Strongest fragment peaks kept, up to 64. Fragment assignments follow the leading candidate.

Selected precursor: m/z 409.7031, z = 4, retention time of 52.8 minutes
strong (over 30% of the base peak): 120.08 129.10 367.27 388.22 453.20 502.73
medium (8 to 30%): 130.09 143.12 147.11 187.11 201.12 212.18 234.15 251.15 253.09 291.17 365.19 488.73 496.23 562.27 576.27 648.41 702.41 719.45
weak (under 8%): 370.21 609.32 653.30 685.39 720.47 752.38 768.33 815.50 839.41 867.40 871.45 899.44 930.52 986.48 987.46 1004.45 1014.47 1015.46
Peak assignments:
| m/z | ion |
|---|---|
| 120.08 | immonium F |
| 129.10 | y1-H2O |
| 130.09 | y1-NH3 |
| 147.11 | y1 |
| 234.15 | y2 |
| 253.09 | b2 |
| 291.17 | y3 |
| 370.21 | y4-H2O |
| 388.22 | y4 |
| 453.20 | b7++ |
| 502.73 | b8++ |
| 576.27 | b9++ |
| 1004.45 | b8 |
Peptide call: HDFSFDRVFPPGSK (prob. 0.99)
Modifications: none
Chemical formula: C76H106N20O21
Precursor error: -0.5 ppm
Backbone bonds with an ion: 8 of 13
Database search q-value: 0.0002

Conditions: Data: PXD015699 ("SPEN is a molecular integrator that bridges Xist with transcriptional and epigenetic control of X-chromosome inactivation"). The sample was sourced from Mus musculus. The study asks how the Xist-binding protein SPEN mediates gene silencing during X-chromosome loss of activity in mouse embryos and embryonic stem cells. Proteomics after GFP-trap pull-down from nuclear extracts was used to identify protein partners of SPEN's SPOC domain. Sample conditions: material: nuclear extract; extract: GFP-trap immunoprecipitate. Peptides were produced with trypsin as the protease. For these measurements the instrument was Q Exactive HF-X and fragmentation was done by HCD.